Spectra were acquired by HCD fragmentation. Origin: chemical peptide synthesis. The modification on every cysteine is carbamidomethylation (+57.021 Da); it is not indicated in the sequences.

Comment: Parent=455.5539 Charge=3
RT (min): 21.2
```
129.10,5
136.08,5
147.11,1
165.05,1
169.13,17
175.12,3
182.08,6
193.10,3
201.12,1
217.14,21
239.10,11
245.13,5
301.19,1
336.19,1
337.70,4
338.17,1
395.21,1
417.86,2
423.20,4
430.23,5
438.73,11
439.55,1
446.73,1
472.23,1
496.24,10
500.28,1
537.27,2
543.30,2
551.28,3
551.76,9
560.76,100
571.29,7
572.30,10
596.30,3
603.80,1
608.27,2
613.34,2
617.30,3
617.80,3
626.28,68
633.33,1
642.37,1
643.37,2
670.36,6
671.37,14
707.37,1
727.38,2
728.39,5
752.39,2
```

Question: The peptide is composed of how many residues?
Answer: 11 residues in total.

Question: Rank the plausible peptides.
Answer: LMEDSDRETLR
Posterior probability: 99%

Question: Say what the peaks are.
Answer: 175.12 = y1, 217.14 = a2, 245.13 = b2, 337.70 = y5++, 395.21 = y6++, 417.86 = y10+++, 438.73 = y7++, 496.24 = y8++, 500.28 = y4-H2O, 551.76 = y9-H2O++, 560.76 = y9++, 626.28 = y10++